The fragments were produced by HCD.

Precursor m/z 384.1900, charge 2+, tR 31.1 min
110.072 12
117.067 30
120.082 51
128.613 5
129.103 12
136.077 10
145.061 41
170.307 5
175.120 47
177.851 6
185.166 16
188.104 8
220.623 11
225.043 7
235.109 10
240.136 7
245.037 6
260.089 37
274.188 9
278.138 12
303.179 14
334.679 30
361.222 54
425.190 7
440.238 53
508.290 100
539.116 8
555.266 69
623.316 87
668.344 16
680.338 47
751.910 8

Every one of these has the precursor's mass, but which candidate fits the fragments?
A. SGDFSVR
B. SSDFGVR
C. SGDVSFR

A.

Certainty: confident, 99%
What each peak is: y4 at 508.290 | y5 at 623.316 | y3 at 361.222 | imm(F) at 120.082 | y6 at 680.338 | y1 at 175.120 | b2 at 145.061 | b3 at 260.089 | a2 at 117.067 | int. FS at 235.109 | y2 at 274.188